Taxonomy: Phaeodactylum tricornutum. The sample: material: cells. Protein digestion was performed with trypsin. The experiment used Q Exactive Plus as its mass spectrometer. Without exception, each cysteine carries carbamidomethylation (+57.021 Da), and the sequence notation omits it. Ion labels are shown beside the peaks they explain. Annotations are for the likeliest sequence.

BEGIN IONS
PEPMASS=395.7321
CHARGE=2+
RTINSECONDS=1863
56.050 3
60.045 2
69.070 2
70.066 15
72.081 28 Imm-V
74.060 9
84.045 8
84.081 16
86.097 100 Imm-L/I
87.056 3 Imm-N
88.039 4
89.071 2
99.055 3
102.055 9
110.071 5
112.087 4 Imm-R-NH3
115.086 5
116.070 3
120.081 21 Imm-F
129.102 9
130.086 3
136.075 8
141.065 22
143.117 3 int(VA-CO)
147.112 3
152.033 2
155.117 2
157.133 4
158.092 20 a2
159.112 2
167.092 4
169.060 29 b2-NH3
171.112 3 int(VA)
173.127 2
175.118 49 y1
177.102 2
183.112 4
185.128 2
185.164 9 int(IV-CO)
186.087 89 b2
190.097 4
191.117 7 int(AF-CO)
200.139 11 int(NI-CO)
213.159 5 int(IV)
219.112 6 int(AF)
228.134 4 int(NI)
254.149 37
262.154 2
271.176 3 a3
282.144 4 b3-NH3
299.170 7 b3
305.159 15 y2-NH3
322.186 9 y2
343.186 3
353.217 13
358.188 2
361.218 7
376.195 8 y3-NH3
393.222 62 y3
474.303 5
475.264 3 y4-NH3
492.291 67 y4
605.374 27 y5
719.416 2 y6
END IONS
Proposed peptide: ANIVAFR
Confidence: 99%
PTMs: none | Chemical formula: C36H59N11O9 | Calculated monoisotopic mass: 789.4497 Da | Observed mass: 789.450 Da